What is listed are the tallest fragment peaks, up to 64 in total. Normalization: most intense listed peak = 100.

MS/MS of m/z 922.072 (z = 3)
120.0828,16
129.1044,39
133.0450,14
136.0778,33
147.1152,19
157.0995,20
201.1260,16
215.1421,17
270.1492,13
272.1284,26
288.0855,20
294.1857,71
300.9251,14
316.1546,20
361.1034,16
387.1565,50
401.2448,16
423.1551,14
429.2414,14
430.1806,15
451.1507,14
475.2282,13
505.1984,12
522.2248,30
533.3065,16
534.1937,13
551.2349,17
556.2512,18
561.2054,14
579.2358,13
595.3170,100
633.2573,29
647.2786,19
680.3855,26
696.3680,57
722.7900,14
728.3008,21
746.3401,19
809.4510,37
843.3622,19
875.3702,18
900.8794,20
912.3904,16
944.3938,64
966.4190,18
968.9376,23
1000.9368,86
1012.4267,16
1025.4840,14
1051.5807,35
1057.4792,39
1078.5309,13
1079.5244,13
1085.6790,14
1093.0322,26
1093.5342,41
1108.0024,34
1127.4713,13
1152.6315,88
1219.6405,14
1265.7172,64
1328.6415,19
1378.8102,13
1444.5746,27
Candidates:
1) VGDDYTILSDIQGMEDHFGDM[Oxidation]DFK | 0.90
PTMs: oxidation on M21 | Theoretical neutral mass: 2763.1680 Da | Intensity explained: 51% | Bond coverage: 17 of 23 | Protein match: Polyribonucleotide nucleotidyltransferase (pnp, A0A1D2KHP7) | Order not fixed by the main ion series: V1-G2, I11-Q12, G13-E15, G19-D20, M21-D22
Fragment ions:
- immonium F, 120.0828
- a(2)+, 129.1044
- immonium Y, 136.0778
- y(1)+, 147.1152
- b(2)+, 157.0995
- int. LS, 201.1260
- int. TI, 215.1421
- b(3)+, 272.1284
- int. GDD, 288.0855
- y(2)+, 294.1857
- int. LSD, 316.1546
- b(4)+, 387.1565
- int. ILSD, 429.2414
- int. GDDY, 451.1507
- y(4)+, 556.2512
- b(6)-H2O+, 633.2573
- y(12)++, 722.7900
- y(6)+, 728.3008
- b(7)-H2O+, 746.3401
- y(14)++, 843.3622
- y(7)+, 875.3702
- y(15)++, 900.8794
- y(16)-CH4SO++, 912.3904
- y(16)++, 944.3938
- y(17)-CH4SO++, 968.9376
- y(17)++, 1000.9368
- y(8)+, 1012.4267
- y(18)-CH4SO++, 1025.4840
- y(18)++, 1057.4792
- y(19)++, 1108.0024
- y(9)+, 1127.4713
- y(12)+, 1444.5746
Looks chimeric with: MSC[Carbamidomethyl]SLLTEILTPTYSK [z=2] - b(5)+ 579.2358, y(5)+ 595.3170, y(6)+ 696.3680, y(7)+ 809.4510, y(9)+ 1051.5807, y(10)+ 1152.6315, y(11)+ 1265.7172, y(12)+ 1378.8102

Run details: Experimental condition: material: bacterial cells; medium: meat simulation medium; time: exponential growth phase. Digested with trypsin. Spectra were recorded on Q Exactive HF-X using HCD fragmentation.